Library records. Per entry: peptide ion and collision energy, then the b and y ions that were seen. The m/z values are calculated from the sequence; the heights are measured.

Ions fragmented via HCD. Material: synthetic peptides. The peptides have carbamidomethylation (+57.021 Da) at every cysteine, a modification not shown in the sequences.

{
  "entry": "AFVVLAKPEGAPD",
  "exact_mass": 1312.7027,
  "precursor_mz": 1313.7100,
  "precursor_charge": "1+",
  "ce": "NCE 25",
  "mass": [219.113,318.181,417.250,530.334,585.251,601.371,713.346,729.466,784.384,826.519,897.468,955.561,996.536,1012.583,1083.620,1180.672],
  "RelativeIntensity": [20,190,430,619,210,999,330,180,170,50,80,120,50,80,719,30],
  "label": ["b2","b3","b4","b5","y6","b6","y7","b7","y8","b8","y9","b9","y10","b10","b11","b12"]
}

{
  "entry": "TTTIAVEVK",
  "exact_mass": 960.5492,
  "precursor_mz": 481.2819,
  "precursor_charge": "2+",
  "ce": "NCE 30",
  "mass": [147.113,203.103,246.181,304.150,329.710,375.224,474.292,545.329,658.413,759.461,860.509],
  "RelativeIntensity": [160,430,370,40,50,140,210,839,480,999,70],
  "label": ["y1","b2","y2","b3","y6²⁺","y3","y4","y5","y6","y7","y8"]
}

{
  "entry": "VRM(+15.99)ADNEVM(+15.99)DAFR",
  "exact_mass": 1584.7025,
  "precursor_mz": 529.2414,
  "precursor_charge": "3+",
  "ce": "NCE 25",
  "mass": [175.119,295.142,322.187,328.147,352.163,377.681,393.224,416.685,466.219,474.249,499.224,508.251,539.736,589.276,597.250,655.287,703.319,754.355,832.362,883.398,931.430],
  "RelativeIntensity": [30,10,50,120,50,140,100,310,80,30,20,420,30,110,10,999,110,200,589,20,90],
  "label": ["y1","b5²⁺","y2","y5²⁺","b6²⁺","y6²⁺","y3","b7²⁺","b8²⁺","b4","y8²⁺","y4","b9²⁺","b5","b10²⁺","y5","b6","y6","b7","y7","b8"]
}

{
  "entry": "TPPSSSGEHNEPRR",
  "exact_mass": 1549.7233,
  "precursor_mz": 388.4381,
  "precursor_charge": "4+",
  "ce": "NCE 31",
  "mass": [175.119,199.108,214.640,336.183,361.176,404.712,419.197,428.273,451.548,469.234,483.899,497.744,541.260,557.315,584.776,614.278,628.292,671.358,676.819],
  "RelativeIntensity": [240,120,420,50,20,190,20,110,290,20,40,140,210,20,490,20,999,20,100],
  "label": ["y1","b2","y3²⁺","y5²⁺","y9³⁺","y6²⁺","y11³⁺","y3","y12³⁺","y7²⁺","y13³⁺","y8²⁺","y9²⁺","y4","y10²⁺","b7","y11²⁺","y5","y12²⁺"]
}

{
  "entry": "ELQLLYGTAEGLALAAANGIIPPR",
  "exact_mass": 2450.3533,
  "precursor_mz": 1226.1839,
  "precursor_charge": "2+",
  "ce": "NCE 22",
  "mass": [175.119,369.224,482.309,484.277,597.361,760.424,766.457,767.441,837.494,908.531,979.568,989.530,1092.652,1118.573,1163.690,1288.678,1333.795,1359.715,1472.800,1543.837,1691.944,1856.975],
  "RelativeIntensity": [77,999,115,77,77,77,38,38,77,77,115,38,77,77,77,77,77,77,77,38,38,77],
  "label": ["y1","y3","y4","b4","b5","b6","y7","y16²⁺","y8","y9","y10","b9","y11","b10","y12","b12","y14","b13","b14","b15","y18","b19"]
}

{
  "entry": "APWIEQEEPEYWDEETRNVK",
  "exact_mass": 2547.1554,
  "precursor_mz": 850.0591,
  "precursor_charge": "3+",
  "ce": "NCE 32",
  "mass": [147.113,169.097,246.181,309.190,355.176,360.224,438.233,468.261,495.746,516.325,588.786,597.303,617.373,670.318,725.362,746.416,783.365,847.886,854.404,875.458,912.408,976.437,983.447,990.485,1040.958,1080.500,1097.500,1176.564,1190.540,1209.542,1339.628,1468.670,1565.723,1694.766],
  "RelativeIntensity": [236,611,69,14,999,69,83,236,55,69,125,166,250,166,83,153,763,153,97,430,194,111,222,583,319,28,236,430,97,55,139,28,208,28],
  "label": ["y1","b2","y2","y5²⁺","b3","y3","y7²⁺","b4","y8²⁺","y4","y9²⁺","b5","y5","y10²⁺","b6","y6","y12²⁺","y13²⁺","b7","y7","y14²⁺","y15²⁺","b8","y8","y16²⁺","b9","y17²⁺","y9","y18²⁺","b10","y10","y11","y12","y13"]
}